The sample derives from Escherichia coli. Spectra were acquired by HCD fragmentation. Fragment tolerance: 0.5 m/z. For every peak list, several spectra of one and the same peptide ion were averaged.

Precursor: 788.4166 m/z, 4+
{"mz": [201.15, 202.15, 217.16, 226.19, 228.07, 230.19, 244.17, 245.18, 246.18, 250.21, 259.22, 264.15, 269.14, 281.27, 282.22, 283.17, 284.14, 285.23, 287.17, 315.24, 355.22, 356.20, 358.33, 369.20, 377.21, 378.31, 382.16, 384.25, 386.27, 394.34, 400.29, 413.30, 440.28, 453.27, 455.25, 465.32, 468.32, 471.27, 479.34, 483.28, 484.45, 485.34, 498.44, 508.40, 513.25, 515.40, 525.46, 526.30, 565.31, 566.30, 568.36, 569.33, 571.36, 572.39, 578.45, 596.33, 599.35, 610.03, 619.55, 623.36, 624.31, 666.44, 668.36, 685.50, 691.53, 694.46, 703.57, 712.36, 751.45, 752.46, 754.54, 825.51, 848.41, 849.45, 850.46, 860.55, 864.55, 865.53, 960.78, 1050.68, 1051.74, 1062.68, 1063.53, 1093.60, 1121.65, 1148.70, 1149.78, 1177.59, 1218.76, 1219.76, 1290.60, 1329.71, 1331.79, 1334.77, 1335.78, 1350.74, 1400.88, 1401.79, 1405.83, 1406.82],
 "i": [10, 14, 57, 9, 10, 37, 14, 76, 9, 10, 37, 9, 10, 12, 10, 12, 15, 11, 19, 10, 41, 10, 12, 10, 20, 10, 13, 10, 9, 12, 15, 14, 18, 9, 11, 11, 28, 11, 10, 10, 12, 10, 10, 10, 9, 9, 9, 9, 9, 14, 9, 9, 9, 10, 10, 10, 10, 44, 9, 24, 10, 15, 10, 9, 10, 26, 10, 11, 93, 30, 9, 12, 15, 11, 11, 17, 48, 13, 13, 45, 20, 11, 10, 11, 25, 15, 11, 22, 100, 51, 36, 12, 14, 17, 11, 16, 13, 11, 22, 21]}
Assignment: TQFMGPEGVANVSLSNIAGESAEGLL(+6)VTKPK, probability 0.90
Formula: C131[13C]6H226N36O46S; From protein: Leu/Ile/Val-binding protein (livJ, P0AD96); Protein positions: 243-273; Stretches of unproven order: T1-Q2, P6-G8, V9-V12, S13-L14, S15-I17, G19-E20, S21-L25, V27-K29, P30-K31
What each peak is:
- a2, 202.15
- y2-H2O, 226.19
- b2, 230.19
- y2, 244.17
- y3-NH3, 355.22
- y3-NH3 iso1, 356.20
- b3, 377.21
- b4, 508.40
- b5, 565.31
- y5, 572.39
- y6, 691.53
- b8, 848.41
- y17²⁺, 860.55
- b17-H2O²⁺, 864.55
- y19²⁺, 960.78
- y11, 1148.70
- y11 iso1, 1149.78
- b26²⁺, 1290.60
- y13, 1334.77
- y13 iso1, 1335.78
- y14, 1405.83
- y14 iso1, 1406.82